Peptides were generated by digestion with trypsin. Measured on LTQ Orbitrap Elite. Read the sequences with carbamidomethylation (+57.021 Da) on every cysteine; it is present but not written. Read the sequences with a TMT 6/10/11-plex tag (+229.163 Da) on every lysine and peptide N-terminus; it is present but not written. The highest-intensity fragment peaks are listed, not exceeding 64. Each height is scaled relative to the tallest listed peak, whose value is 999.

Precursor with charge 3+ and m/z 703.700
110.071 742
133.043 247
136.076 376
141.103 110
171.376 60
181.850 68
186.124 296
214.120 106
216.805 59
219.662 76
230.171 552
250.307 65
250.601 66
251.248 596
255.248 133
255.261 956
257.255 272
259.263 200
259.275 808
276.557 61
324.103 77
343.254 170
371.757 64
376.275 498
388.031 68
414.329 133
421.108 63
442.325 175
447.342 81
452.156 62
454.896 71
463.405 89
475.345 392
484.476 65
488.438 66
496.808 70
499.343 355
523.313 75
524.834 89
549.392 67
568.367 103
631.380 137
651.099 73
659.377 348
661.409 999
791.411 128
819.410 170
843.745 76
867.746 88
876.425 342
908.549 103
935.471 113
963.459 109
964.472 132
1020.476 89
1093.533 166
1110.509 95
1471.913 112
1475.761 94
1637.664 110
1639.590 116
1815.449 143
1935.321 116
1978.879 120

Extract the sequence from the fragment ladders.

Precursor at m/z 703.700 and 3+, hence neutral mass 2108.078 Da.

Here is the y series, read from the C-terminus and starting from water plus a proton (19.018):
y1 376.275: +357.257 = K(+229.16)
y2 475.345: +99.070 = V
y? 661.409: +186.064 = tentatively W, or A + D, or E + G, order unknown
Going from the last y ion to the whole peptide (MH+): 1447.68 = a stretch that the mass alone does not identify

b series read N-terminus first; origin at a proton (1.007):
b1 343.254: +342.247 = L/I with the terminal +229.16
b2 442.325: +99.071 = V
b3 499.343: +57.018 = G
b4 659.377: +160.034 = C(+57.02)
b5 819.410: +160.033 = C(+57.02)
b6 876.425: +57.015 = G
b7 963.459: +87.034 = S
b8 1020.476: +57.017 = G

Across the two ladders, b 1020.476 to the complement of y 661.409: 428.21 = a stretch that the mass alone does not identify

Together the steps give LVGCCGSG<gap 428.21><gap 186.064>VK, with each open stretch written as its mass. Each L may be isoleucine.

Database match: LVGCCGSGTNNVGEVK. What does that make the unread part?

- TNNV: calculated 428.202, observed 428.21
- GE: calculated 186.064, observed 186.064
Peptide mass: 2108.076 Da (calculated).

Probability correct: 99%
Explained peaks: immonium C(cam) 133.043, whole tag 230.171, b1 343.254, y1 376.275, a2 414.329, b2 442.325, y2 475.345, b3 499.343, a4 631.380, b4 659.377, y4 661.409, a5 791.411, b5 819.410, b6 876.425, b7 963.459, b8 1020.476